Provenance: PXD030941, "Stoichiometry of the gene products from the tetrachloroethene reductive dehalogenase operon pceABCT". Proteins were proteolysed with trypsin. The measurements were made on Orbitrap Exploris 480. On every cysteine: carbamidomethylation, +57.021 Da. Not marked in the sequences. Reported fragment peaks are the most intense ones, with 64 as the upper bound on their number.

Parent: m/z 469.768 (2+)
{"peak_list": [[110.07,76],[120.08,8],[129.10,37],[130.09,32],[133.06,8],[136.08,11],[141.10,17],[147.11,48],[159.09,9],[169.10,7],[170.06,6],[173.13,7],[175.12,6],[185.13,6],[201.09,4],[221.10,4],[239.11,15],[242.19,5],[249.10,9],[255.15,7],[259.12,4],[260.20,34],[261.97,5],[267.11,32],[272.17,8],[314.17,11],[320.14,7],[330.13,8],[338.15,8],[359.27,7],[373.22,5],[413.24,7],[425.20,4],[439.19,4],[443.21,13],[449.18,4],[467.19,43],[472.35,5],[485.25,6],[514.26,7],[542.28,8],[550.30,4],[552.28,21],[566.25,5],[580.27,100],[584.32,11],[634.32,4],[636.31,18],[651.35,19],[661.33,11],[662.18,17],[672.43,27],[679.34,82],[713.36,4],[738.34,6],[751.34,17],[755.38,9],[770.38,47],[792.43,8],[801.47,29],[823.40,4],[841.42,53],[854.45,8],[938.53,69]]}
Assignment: HEAELVLK
Est. probability: 99%
Elemental formula: C42H71N11O13
Theoretical neutral mass: 937.5233 Da
Share of listed intensity explained: 69%
Bond coverage: 7 of 7
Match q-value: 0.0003
Peaks accounted for:
| m/z | ion |
|---|---|
| 580.27 | b5 |
| 679.34 | b6 |
| 110.07 | Imm-H |
| 938.53 | precursor |
| 147.11 | y1 |
| 467.19 | b4 |
| 129.10 | y1-H2O |
| 260.20 | y2 |
| 130.09 | y1-NH3 |
| 267.11 | b2 |
| 801.47 | y7 |
| 672.43 | y6 |
| 552.28 | a5 |
| 651.35 | a6 |
| 239.11 | a2 |
| 443.21 | internal EAEL |
| 314.17 | internal AEL |
| 661.33 | b6-H2O |
| 249.10 | b2-H2O |
| 330.13 | internal EAE |
| 792.43 | b7 |
| 338.15 | b3 |
| 413.24 | internal AELV |
| 320.14 | b3-H2O |
| 359.27 | y3 |
| 472.35 | y4 |
| 242.19 | y2-H2O |
| 449.18 | b4-H2O |
| 201.09 | internal EA |
| 439.19 | a4 |